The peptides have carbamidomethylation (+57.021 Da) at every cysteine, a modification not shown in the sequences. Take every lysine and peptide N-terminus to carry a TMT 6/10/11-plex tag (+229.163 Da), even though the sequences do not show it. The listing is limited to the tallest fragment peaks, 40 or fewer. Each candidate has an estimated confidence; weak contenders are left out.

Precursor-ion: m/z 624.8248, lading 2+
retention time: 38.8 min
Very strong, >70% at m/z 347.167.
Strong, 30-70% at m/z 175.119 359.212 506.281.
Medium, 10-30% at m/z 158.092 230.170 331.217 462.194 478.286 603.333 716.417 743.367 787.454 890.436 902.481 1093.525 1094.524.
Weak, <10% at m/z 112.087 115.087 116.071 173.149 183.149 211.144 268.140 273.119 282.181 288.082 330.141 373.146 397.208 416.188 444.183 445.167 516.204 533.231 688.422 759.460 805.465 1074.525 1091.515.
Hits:
1. EFPIAN[Deamidated]GDR: 99%
PTMs: deamidation on N6
Formula: C52[13C]4H86N13[15N]O18
Calculated mass: 1247.6349 Da
Error: +0.1 ppm
Matched intensity: 89%
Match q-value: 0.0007
Stretches of unproven order: G7-D8
Assignments: immonium R-17 = 112.087 | y1-17 = 158.092 | y1 = 175.119 | int. PI-28 = 183.149 | int. PI = 211.144 | intact tag = 230.170 | y2-17 = 273.119 | int. PIA = 282.181 | int. N[Deamidated]GD = 288.082 | y3-17 = 330.141 | a1 = 331.217 | y3 = 347.167 | b1 = 359.212 | int. PIAN[Deamidated] = 397.208 | y4-18 = 444.183 | y4-17 = 445.167 | y4 = 462.194 | a2 = 478.286 | b2 = 506.281 | y5-17 = 516.204 | y5 = 533.231 | b3 = 603.333 | a4 = 688.422 | b4 = 716.417 | y7 = 743.367 | a5 = 759.460 | b5 = 787.454 | y8 = 890.436 | b6 = 902.481 | b8 = 1074.525

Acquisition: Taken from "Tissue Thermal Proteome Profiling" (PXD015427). The biological material was derived from Rattus norvegicus. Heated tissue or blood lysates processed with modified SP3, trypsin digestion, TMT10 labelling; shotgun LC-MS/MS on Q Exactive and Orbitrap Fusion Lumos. Peptides were generated by digestion with trypsin. How were the ions fragmented? By HCD.